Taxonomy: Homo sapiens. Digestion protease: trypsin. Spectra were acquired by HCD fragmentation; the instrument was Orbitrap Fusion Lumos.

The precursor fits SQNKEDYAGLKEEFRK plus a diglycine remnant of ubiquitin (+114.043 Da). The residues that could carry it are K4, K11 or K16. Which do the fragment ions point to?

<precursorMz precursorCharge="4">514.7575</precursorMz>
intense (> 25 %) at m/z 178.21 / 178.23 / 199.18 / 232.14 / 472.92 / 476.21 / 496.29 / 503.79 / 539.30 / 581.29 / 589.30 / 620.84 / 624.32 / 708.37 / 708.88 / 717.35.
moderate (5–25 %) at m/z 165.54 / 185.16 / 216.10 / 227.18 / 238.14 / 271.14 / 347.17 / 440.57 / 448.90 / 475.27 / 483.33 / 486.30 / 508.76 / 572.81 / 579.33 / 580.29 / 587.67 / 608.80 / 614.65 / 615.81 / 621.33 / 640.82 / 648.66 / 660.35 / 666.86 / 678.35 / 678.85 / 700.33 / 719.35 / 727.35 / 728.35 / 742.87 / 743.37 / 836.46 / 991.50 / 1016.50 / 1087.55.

The modification is placed on K4, which gives SQNK(gg)EDYAGLKEEFRK. Looking at y8++ at 503.79, y9++ at 539.30 and y10++ at 620.84, the match is with K4, not with K11. There is a fit between y8++ at 503.79, y9++ at 539.30 and y10++ at 620.84 and K4, and none between y8++ at 503.79, y9++ at 539.30 and y10++ at 620.84 and K16.

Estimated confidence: 99%
Matched peaks: y4 579.33; y5 708.37; y6 836.46; y8++ 503.79; y9++ 539.30; y10++ 620.84; y11++ 678.35; y12++ 742.87; b2 216.10; y11++ 13C 678.85; y12++ 13C 743.37